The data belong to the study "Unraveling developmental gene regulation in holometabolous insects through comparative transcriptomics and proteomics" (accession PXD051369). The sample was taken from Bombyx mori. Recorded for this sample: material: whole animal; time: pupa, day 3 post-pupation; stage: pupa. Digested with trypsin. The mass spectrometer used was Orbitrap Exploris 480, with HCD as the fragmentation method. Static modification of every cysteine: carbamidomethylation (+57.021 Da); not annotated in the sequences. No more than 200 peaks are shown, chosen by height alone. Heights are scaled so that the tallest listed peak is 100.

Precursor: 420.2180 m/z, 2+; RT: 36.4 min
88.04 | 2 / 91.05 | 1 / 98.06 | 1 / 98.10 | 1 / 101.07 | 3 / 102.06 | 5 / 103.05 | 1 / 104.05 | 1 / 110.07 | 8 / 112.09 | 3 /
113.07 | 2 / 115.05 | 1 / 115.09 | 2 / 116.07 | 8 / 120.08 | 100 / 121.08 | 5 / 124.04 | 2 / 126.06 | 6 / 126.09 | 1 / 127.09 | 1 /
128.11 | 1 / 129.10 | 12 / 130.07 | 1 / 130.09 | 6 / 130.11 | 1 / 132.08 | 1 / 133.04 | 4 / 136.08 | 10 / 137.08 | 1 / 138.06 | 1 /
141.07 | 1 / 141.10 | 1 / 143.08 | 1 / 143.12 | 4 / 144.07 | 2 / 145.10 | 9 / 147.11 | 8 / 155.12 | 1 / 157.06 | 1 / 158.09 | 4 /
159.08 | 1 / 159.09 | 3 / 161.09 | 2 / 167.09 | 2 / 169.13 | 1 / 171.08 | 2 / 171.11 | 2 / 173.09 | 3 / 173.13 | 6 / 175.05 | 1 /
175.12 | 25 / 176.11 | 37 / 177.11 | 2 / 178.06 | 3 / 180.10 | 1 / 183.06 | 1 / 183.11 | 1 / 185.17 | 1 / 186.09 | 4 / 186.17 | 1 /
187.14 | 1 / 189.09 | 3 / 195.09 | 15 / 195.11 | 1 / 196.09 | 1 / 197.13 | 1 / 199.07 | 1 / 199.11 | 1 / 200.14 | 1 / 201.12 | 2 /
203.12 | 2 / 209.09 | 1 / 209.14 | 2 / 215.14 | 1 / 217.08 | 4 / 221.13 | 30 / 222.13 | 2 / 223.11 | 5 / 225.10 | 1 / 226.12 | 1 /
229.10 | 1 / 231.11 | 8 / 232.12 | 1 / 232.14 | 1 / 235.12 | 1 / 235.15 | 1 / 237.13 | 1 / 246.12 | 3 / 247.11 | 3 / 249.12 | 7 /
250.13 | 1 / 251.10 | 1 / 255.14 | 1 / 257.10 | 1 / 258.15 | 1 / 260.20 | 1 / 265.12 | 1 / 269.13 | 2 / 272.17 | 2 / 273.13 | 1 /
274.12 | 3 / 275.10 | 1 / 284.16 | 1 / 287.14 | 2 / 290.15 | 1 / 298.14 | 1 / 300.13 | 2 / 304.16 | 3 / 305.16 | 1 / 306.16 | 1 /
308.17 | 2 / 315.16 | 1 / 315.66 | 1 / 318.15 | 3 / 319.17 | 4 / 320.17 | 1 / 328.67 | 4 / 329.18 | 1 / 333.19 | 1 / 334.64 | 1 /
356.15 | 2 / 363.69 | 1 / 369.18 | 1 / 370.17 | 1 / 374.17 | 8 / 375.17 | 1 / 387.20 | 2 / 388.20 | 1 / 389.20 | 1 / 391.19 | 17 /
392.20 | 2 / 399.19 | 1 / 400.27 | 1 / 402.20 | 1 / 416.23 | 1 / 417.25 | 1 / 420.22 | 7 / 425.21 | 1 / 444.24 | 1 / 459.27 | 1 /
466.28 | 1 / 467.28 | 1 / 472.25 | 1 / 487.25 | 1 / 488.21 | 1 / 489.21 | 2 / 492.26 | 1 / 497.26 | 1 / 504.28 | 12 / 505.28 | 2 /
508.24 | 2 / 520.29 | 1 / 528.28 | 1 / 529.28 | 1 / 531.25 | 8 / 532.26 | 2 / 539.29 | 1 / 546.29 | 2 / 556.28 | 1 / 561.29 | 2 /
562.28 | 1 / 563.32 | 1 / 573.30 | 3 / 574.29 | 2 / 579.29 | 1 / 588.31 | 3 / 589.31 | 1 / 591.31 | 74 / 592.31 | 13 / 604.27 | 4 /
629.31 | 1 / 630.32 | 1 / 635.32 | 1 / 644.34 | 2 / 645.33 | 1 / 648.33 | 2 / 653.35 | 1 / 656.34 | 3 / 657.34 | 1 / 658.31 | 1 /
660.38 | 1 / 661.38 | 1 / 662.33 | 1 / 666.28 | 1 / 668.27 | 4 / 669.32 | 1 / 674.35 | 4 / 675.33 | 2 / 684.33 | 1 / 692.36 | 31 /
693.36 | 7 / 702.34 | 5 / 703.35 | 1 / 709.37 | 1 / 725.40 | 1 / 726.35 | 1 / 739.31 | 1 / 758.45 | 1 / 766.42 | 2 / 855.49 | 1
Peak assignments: y1 175.12, y2 304.16, y3 391.19, y4 504.28, y5 591.31, y6 692.36, b2 249.12, y1-NH3 158.09, y2-NH3 287.14, y3-NH3 374.17, y4-NH3 487.25, y5-H2O 573.30, y5-NH3 574.29, y6-H2O 674.35, y6-NH3 675.33, b2-H2O 231.11, b3-H2O 318.15, a2 221.13, internal TS-CO 161.09, internal TS-H2O 171.08, internal SI-CO 173.13, internal SI-H2O 183.11, internal TS 189.09, internal SE-H2O 199.07, internal SI 201.12, internal SE 217.08, internal TSIS 389.20, imm. E 102.06, imm. R-NH3 112.09, imm. F 120.08, imm. F iso1 121.08, a2 iso1 222.13, b2-H2O iso1 232.12, b2 iso1 250.13, y2 iso1 305.16, y3-NH3 iso1 375.17, y3 iso1 392.20, y4 iso1 505.28, y5 iso1 592.31, y6 iso1 693.36
Candidate sequences:
  FTSISER, 0.99
PTMs: none | Theoretical neutral mass: 838.4185 Da | Mass error: +3.5 ppm | Share of listed intensity explained: 54% | Bonds covered: 6 of 6 | Organism: Bombyx mori | Neutral mass: 838.421 Da | Residues whose order the peaks leave open: none